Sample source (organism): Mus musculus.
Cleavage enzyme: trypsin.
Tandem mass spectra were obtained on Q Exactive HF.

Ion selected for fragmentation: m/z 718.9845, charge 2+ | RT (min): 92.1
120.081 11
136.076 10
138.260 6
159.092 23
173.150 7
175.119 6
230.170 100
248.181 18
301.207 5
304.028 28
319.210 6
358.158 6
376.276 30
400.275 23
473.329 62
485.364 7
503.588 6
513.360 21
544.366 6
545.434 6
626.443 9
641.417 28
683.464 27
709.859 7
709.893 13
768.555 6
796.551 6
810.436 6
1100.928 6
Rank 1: [TMT6plex]-LGLLGLPAPK[TMT6plex]
Estimated confidence: 99%
Modified residues: a TMT 6/10/11-plex tag on the N-terminus and a TMT 6/10/11-plex tag on K10; Molecular formula: C63[13C]8H123N13[15N]2O15; Calculated monoisotopic mass: 1435.9532 Da; Explained intensity: 66%; Protein: Cell division cycle 5-like protein (Cdc5l, Q6A068); Protein's organism: Mus musculus; Measured neutral mass: 1435.954 Da; Residues whose order the peaks leave open: L1-G2
Assignments: intact tag 230.170 | y1 376.276 | b2 400.275 | y2 473.329 | a3 485.364 | b3 513.360 | y3 544.366 | b4 626.443 | y4 641.417 | b5 683.464 | a6 768.555 | b6 796.551